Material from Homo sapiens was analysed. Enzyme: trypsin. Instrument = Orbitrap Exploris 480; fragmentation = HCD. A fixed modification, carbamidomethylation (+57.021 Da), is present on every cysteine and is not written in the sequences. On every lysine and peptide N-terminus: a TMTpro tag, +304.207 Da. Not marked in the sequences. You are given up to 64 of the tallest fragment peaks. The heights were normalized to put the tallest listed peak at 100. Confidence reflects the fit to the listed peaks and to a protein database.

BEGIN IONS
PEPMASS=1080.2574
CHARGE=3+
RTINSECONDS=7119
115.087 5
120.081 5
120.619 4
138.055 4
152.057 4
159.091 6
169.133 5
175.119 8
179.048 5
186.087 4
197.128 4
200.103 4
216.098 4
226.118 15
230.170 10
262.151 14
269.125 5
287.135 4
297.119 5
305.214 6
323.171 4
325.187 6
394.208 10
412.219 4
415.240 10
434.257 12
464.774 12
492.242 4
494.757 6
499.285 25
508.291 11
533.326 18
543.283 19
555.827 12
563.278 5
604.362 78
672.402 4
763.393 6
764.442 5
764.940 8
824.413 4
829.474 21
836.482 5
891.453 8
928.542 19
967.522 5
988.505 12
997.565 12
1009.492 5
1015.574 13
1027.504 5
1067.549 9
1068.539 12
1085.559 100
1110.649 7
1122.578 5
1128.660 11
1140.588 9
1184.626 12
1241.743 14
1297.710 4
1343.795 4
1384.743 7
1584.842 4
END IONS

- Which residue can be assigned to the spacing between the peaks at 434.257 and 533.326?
  Between the peaks lies a gap of 99.069, matching valine (V), for which the residue mass is 99.068.

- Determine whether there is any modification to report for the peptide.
  Nope.

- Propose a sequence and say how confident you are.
  EVAPQVSLLTQGGAAQSLVPPGASLATESR [confident, 99%]

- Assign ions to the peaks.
  1085.559 [y11], 604.362 [b3], 829.474 [b5], 928.542 [b6], 543.283 [y11++], 533.326 [b2], 226.118 [PQ internal], 1241.743 [b9], 262.151 [y2], 1015.574 [b7], 997.565 [b7-H2O], 1184.626 [y12], 434.257 [b1], 1068.539 [y11-NH3], 988.505 [y10], 1128.660 [b8], 1067.549 [y11-H2O], 175.119 [y1], 891.453 [y9], 1110.649 [b8-H2O], 1384.743 [y14], 305.214 [intact tag], 494.757 [y10++], 325.187 [PQV internal], 763.393 [y7], 269.125 [TQG-H2O internal], 169.133 [VP-CO internal], 563.278 [y5], 287.135 [TQG internal], 1297.710 [y13], 412.219 [PQVS internal], 197.128 [VP internal], 216.098 [QS internal], 186.087 [QG internal], 200.103 [AQ internal], 492.242 [y4], 323.171 [PPGA internal]

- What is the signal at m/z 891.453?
  The peak at m/z 891.453 is the ion y9, which here means the last 9 residues (GASLATESR), charge 1+.

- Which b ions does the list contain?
  b1, b2, b3, b5, b6, b7, b8 and b9.

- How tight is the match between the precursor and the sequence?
  The deviation from the calculated m/z of 1080.2583 is -0.8 ppm.